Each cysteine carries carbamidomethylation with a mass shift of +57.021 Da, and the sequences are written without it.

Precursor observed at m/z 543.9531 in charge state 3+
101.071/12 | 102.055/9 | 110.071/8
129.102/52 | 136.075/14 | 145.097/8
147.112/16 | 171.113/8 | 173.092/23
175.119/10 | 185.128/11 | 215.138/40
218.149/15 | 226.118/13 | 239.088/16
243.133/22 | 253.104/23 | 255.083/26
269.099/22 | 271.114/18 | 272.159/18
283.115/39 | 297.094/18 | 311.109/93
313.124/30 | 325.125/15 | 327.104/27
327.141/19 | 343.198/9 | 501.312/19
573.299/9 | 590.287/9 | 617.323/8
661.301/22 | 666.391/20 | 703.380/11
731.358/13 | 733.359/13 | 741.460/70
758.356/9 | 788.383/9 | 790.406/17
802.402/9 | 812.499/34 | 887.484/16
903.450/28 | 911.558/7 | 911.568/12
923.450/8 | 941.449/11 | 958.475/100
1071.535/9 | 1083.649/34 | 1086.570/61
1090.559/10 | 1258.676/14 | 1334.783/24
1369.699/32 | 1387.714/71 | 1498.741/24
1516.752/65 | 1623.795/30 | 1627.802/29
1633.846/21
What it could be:
1. IEELNKTANGNVEAK: high
Calculated mass: 1628.8370 Da | Cleavages seen: 10 of 14 | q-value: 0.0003 | Measured neutral mass: 1628.837 Da
What each peak is: {"102.055": "imm E", "129.102": "y1-H2O", "147.112": "y1", "215.138": "a2", "218.149": "y2", "243.133": "b2", "573.299": "y11^2", "617.323": "y6", "731.358": "y7", "733.359": "b14-H2O^2", "802.402": "y8", "903.450": "y9", "1258.676": "y12", "1369.699": "y13-H2O", "1387.714": "y13", "1498.741": "y14-H2O", "1516.752": "y14"}

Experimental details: Species in the dataset: Homo sapiens and Mus musculus. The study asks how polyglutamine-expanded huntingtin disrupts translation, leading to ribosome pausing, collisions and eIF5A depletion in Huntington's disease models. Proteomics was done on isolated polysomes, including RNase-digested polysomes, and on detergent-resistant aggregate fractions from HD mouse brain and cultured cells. The sample: method: HCD, Orbitrap MS/MS peak list (MaxQuant). The enzyme used for digestion was trypsin. These are deconvoluted peaks, so an ion of higher charge, the precursor included, can appear at its 1+ m/z.